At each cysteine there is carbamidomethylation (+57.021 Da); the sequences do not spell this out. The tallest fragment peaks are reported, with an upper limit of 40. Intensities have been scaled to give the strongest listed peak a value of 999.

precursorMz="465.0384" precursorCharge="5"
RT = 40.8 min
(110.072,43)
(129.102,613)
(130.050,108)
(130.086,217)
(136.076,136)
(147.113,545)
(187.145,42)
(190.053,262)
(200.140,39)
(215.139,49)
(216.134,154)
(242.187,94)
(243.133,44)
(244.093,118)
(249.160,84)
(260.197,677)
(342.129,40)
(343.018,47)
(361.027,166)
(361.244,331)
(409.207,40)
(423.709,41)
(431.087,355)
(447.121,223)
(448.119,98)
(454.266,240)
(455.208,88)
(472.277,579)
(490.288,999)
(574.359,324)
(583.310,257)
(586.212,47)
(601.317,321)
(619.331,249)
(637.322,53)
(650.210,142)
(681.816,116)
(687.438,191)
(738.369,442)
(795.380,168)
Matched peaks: 110.072: Imm-H; 129.102: y1-H2O; 130.086: y1-NH3; 147.113: y1; 187.145: internal TL-CO; 215.139: internal TL; 216.134: b2; 242.187: y2-H2O; 243.133: internal EL; 260.197: y2; 361.244: y3; 423.709: b7 2+; 472.277: y4-H2O; 490.288: y4; 619.331: y5; 681.816: b11 2+; 795.380: b13 2+
Candidates:
  SKEQMELHHQNLNLQ(deam)ETLK [70%]
  SKEQMELHHQNLNLQETLK at M+1 [25%]
A deamidated peptide is hard to tell from a heavier isotope of the unmodified one.
Observed mass: 2320.156 Da

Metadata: The sample under study is from Homo sapiens. Enzyme: trypsin. Fragmentation type: HCD.